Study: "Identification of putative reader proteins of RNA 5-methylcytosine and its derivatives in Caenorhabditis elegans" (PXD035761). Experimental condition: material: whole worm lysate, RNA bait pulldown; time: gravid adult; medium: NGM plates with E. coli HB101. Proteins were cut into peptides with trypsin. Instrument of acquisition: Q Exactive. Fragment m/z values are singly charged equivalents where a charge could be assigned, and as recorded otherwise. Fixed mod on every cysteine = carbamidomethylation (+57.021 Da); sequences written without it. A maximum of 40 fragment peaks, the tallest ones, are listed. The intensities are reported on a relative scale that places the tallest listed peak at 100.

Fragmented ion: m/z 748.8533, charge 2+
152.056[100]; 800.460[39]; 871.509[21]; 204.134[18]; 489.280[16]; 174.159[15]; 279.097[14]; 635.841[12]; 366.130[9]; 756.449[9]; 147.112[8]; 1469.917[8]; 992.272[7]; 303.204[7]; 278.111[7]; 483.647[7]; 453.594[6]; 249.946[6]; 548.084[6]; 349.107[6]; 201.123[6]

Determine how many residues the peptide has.
Residues: 13.

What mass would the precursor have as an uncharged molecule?
Evaluating 2 × (m/z − 1.00728) gives 1495.692 Da.

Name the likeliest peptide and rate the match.
MGCNYAPTIWVGK - very strong, 99%

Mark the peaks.
147.112	y1
204.134	y2
303.204	y3
489.280	y4
800.460	y7
871.509	y8

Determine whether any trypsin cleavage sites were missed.
Zero missed sites.

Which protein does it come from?
Branched-chain-amino-acid aminotransferase, cytosolic (bcat-1, P54688), residues 245 to 257.

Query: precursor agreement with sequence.
We calculate m/z 748.8549, so the error is -2.1 ppm.

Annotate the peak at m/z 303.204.
The signal at m/z 303.204 is annotated y3: the last 3 residues (VGK), charge 1+.